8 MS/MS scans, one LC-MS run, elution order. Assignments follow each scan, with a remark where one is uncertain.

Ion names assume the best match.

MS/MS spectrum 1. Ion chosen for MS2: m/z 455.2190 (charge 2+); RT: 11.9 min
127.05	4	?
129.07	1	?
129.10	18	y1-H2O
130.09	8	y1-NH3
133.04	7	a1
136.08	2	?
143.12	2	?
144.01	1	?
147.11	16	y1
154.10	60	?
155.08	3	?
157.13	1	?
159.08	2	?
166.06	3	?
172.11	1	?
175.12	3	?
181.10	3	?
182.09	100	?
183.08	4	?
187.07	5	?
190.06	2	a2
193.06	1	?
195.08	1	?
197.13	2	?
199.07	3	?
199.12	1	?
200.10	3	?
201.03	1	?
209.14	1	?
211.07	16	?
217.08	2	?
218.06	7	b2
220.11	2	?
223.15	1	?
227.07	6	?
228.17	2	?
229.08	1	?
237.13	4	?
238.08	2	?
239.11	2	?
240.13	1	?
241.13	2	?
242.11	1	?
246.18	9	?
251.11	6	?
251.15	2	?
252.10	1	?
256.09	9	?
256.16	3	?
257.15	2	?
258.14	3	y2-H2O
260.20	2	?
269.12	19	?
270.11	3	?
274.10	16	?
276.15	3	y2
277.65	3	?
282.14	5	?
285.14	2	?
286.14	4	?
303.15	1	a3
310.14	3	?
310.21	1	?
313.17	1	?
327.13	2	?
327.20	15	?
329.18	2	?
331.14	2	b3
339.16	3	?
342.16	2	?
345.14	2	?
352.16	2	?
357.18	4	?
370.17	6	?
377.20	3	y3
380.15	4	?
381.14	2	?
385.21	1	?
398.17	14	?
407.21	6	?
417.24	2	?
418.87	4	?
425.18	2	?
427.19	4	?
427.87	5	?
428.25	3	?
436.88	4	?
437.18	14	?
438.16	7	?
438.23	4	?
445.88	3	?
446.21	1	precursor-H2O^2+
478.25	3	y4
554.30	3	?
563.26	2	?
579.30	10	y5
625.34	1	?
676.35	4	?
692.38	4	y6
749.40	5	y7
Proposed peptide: C[+57.0215]GITTTEK
Conf.: strong, 90%
Other candidates: nothing close

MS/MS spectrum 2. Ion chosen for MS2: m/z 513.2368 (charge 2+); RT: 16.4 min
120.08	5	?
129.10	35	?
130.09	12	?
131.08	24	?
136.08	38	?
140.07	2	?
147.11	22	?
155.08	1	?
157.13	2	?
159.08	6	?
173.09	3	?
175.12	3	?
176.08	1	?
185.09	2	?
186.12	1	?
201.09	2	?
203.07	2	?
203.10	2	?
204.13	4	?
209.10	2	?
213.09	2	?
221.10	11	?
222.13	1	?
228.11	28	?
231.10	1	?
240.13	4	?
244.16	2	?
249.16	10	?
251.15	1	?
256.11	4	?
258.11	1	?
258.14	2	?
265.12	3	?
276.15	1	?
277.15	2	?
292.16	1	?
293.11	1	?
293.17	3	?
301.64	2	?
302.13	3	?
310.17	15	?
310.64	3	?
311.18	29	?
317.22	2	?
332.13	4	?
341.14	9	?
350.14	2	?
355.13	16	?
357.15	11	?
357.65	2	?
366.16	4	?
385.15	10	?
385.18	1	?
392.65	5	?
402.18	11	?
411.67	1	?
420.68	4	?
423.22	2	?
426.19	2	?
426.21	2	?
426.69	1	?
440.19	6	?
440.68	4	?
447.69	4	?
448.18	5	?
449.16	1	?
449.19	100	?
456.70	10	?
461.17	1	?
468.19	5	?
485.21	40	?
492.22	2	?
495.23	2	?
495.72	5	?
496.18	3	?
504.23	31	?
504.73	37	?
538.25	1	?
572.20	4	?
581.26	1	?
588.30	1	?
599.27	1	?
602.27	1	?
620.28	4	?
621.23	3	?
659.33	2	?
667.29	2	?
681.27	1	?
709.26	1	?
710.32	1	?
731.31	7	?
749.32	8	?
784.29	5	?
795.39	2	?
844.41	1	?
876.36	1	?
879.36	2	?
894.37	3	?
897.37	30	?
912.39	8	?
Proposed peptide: no confident match

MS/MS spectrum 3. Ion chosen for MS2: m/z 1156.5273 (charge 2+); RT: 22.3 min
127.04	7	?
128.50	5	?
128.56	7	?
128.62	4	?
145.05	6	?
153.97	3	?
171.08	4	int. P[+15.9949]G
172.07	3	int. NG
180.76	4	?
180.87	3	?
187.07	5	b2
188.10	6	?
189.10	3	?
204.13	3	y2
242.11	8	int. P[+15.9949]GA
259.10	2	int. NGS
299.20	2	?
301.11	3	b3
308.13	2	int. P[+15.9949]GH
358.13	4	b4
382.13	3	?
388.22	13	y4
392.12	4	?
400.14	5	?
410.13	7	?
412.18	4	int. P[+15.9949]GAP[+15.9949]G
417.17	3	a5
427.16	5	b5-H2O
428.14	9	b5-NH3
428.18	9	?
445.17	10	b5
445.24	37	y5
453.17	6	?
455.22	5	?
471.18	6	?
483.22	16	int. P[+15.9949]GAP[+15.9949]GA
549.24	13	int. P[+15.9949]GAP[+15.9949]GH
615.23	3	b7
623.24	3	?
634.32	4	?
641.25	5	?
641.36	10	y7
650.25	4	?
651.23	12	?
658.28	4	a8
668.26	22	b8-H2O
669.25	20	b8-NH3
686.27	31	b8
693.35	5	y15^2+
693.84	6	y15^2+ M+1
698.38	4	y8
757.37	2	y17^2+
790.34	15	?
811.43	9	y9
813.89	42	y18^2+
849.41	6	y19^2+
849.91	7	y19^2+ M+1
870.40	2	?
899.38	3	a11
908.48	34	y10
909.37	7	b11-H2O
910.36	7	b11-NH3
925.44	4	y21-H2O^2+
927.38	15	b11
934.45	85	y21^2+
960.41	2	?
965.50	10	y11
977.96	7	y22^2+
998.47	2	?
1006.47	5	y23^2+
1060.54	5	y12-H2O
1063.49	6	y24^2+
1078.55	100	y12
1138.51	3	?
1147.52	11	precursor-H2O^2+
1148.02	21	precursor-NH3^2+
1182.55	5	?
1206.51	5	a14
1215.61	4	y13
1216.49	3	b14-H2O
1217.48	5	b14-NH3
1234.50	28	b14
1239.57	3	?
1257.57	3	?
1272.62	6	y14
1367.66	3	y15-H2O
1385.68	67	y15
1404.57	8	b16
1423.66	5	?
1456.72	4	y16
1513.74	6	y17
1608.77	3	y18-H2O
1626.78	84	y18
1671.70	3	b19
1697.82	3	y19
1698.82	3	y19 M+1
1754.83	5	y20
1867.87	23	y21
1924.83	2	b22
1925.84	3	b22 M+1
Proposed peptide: GENGSP[+15.9949]GAP[+15.9949]GAP[+15.9949]GHP[+15.9949]GPP[+15.9949]GPVGPSGK
Conf.: strong, 90%
Other candidates: nothing close

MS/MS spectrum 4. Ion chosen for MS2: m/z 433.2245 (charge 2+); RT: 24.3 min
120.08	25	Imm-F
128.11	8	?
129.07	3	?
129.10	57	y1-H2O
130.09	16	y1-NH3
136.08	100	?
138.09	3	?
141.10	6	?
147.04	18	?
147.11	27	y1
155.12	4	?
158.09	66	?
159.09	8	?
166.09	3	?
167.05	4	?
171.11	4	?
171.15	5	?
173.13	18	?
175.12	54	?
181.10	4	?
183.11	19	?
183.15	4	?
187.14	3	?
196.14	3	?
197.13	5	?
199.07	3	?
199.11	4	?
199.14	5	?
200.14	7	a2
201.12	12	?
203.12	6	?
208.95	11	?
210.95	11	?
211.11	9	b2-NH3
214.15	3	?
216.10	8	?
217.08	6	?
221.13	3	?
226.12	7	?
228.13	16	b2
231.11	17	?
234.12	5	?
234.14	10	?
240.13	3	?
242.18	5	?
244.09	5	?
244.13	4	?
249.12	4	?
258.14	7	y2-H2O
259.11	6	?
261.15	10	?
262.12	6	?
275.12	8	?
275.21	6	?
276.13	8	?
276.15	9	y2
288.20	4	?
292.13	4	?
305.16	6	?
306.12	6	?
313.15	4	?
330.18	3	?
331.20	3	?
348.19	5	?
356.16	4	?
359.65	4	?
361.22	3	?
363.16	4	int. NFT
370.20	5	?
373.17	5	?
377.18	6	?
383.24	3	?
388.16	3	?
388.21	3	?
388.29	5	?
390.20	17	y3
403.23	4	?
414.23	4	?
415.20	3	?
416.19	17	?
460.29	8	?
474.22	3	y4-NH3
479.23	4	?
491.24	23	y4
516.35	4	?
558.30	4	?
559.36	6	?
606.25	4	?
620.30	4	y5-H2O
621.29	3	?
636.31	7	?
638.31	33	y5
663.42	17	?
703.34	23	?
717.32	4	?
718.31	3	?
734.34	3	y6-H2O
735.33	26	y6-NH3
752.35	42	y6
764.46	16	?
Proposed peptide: INFTNEK
Conf.: very strong, 99%
Other candidates: nothing close

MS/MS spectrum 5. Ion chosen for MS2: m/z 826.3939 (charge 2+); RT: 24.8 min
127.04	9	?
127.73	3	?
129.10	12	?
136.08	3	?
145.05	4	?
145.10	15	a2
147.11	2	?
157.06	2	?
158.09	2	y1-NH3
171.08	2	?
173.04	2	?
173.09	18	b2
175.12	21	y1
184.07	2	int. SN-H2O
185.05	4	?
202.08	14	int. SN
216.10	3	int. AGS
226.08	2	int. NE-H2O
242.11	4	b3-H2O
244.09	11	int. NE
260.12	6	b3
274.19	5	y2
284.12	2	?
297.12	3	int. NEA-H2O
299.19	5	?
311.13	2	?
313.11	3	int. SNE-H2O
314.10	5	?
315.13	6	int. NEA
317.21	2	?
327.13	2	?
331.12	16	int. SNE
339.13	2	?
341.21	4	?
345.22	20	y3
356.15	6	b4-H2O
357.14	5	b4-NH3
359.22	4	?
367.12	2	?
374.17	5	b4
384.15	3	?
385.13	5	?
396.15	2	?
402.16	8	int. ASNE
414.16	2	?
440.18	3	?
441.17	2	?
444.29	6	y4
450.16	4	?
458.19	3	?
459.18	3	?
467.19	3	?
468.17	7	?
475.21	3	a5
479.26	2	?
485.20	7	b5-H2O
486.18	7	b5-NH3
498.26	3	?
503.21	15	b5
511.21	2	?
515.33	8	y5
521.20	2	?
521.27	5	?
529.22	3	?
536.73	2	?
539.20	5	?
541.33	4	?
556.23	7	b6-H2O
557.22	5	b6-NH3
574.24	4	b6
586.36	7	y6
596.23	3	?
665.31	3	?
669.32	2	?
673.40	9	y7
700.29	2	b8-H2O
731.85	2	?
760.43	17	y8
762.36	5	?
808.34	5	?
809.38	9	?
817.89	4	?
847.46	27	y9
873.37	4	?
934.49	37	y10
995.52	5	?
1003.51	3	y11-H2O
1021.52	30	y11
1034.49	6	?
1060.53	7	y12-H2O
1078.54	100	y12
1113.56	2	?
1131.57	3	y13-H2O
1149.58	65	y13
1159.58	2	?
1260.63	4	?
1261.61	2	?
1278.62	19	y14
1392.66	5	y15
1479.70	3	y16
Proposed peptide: TASNEAGSSSSSAAVAVR
Conf.: very strong, 99%
Other candidates: nothing close

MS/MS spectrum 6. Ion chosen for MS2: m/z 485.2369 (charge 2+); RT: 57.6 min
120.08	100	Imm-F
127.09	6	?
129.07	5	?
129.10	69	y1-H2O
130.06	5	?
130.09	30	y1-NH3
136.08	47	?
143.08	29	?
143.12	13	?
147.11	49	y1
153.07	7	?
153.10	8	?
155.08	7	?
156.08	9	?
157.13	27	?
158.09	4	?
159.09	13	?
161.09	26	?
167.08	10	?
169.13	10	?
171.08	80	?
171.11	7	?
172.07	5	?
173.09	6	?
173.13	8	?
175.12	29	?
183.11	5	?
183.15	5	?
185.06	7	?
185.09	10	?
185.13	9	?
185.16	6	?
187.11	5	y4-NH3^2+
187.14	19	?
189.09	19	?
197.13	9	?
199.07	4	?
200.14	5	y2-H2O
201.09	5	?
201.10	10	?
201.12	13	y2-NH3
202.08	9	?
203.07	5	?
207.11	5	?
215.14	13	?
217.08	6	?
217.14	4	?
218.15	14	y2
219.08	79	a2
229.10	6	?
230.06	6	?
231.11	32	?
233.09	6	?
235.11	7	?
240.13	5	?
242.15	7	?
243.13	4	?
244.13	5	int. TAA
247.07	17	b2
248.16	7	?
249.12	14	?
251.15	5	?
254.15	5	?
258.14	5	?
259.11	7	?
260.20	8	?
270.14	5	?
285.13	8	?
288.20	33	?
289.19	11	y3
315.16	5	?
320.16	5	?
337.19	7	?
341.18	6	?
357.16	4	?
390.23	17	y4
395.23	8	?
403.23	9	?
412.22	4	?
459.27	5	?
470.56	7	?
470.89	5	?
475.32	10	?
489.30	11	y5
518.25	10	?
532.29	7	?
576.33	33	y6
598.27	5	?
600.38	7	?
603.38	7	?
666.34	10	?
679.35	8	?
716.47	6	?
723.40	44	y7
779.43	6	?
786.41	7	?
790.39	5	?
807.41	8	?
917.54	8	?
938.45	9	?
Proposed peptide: DMFSVTAAK
Conf.: very strong, 99%
Other candidates: nothing close

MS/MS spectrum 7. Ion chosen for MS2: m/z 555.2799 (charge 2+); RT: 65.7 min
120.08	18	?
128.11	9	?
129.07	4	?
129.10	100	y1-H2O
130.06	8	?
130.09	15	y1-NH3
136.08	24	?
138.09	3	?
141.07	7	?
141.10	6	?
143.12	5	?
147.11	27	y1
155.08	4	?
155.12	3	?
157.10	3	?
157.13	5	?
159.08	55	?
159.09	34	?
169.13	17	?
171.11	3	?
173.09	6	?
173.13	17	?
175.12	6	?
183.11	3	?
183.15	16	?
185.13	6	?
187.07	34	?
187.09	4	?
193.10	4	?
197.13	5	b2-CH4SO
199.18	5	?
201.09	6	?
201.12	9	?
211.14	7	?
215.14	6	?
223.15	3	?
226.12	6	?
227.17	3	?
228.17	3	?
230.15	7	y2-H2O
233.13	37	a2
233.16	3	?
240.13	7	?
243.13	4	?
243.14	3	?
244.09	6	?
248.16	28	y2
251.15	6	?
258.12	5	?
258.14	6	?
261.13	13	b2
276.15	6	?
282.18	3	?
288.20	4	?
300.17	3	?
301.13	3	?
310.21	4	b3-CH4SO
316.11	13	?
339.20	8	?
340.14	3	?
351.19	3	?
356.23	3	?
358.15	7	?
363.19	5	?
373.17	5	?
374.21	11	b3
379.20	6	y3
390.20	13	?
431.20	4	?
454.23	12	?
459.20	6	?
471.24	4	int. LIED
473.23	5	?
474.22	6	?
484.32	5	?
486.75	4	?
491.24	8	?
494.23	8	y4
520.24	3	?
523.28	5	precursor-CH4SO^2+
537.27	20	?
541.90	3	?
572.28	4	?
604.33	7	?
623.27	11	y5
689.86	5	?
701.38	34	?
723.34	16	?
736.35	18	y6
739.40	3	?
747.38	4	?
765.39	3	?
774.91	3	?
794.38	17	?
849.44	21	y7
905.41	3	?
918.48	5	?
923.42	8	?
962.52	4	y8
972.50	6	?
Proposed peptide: M[+15.9949]LLIEDMTK
Conf.: very strong, 99%
Other candidates: nothing close

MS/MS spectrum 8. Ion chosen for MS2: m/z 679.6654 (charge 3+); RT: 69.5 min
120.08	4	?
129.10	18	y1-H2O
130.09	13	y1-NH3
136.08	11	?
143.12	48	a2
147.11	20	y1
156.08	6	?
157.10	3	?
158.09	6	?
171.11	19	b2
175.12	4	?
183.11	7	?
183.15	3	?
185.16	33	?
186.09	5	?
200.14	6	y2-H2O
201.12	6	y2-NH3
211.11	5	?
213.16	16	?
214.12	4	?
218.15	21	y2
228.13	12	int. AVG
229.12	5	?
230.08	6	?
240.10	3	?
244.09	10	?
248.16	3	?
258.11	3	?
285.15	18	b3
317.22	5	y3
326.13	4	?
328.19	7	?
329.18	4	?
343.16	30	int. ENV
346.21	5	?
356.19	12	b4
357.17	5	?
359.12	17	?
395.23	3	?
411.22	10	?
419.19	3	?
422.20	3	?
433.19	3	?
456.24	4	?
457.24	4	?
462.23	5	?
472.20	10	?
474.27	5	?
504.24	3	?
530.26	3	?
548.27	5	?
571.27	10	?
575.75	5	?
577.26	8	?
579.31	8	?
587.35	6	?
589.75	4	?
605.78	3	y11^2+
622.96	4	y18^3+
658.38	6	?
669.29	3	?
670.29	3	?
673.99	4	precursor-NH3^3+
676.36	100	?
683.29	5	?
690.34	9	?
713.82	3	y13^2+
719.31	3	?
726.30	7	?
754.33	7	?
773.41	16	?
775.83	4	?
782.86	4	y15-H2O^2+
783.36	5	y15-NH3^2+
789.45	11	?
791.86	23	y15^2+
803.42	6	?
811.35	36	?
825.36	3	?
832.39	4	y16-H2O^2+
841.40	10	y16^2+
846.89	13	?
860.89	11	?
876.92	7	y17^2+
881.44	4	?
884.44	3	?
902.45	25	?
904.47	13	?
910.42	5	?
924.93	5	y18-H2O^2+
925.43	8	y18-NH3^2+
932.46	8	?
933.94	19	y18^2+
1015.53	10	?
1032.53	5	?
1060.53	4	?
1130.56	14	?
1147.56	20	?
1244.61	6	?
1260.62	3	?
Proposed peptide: AVNAVGVSEPSEISENVVAK with a potassium ion in place of a proton (+37.956 Da) (unlocalised)
Conf.: weak, 40%
Other candidates: nothing close

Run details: This one is from Mus musculus. Recorded for this sample: strain: C57BL/6J; material: quadriceps muscle; extract: multiplexed kinase inhibitor bead enrichment. enzyme=trypsin. Spectra were acquired by HCD fragmentation; the instrument was Q Exactive HF.